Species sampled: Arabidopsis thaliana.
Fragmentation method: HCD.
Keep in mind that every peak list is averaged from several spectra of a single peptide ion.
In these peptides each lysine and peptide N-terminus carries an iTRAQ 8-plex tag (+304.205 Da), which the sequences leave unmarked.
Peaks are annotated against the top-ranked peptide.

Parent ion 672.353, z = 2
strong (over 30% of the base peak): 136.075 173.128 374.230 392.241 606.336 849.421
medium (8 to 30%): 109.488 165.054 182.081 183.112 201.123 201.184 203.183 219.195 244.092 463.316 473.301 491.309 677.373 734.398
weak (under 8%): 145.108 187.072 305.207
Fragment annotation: 606.336 is b3; 849.421 is b6; 392.241 is b1; 173.128 is internal LS-CO; 136.075 is imm Y; 182.081 is y1; 491.309 is b2; 201.123 is internal LS; 734.398 is b5; 677.373 is b4; 183.112 is internal LS-H2O; 463.316 is a2; 473.301 is b2-H2O; 244.092 is internal DAG; 187.072 is internal DA; 305.207 is whole tag
Assignment: SVDAGDLSLY [99%]
Molecular formula: C52[13C]7H94N13[15N]O21
Cleavages seen: 7 of 9
From protein: Soluble inorganic pyrophosphatase 6, chloroplastic (PPA6, Q9LXC9)
Species: Arabidopsis thaliana